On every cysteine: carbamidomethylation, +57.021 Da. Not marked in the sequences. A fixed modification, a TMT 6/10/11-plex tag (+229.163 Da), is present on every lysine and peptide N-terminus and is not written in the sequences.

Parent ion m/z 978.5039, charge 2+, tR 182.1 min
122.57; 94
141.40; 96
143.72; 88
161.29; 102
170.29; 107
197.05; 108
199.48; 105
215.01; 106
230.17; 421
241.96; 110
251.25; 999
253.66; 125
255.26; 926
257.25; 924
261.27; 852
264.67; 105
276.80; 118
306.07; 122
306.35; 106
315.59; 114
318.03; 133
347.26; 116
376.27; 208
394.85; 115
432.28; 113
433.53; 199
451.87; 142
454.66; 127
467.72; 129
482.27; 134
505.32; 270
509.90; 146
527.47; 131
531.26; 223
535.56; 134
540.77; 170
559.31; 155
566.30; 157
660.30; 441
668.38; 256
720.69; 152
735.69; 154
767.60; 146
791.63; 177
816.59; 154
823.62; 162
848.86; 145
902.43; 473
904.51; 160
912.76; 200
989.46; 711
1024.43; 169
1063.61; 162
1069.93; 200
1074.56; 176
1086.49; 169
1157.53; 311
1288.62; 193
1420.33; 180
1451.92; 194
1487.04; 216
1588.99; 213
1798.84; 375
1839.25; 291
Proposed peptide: DADELESWIYEK
Chance of being right: 99%
Theoretical neutral mass: 1954.9930 Da
Bond coverage: 7 of 11
Protein: Spectrin alpha (MGAL_10B045158, A0A8B6D810)
Position in protein: 55-66
Neutral mass: 1954.993 Da
Stretches of unproven order: D1-D3, L5-E6, W8-I9
Fragment annotation: y1 at 376.27; y2 at 505.32; y3 at 668.38; b3 at 531.26; b4 at 660.30; b6 at 902.43; b7 at 989.46; b9 at 1288.62; b8-H2O at 1157.53; tag ion at 230.17

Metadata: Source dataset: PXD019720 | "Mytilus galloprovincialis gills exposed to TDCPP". The material is from Mytilus galloprovincialis. Sample details: run type: fraction series; material: gills; mixed conditions: control, solvent control (acetone) and TDCPP 10 µg/L at 7 and 28 days; extract: high pH reversed-phase peptide fraction; fraction: fraction 3. Proteolysis was carried out with trypsin. MS/MS acquired on LTQ Orbitrap Elite.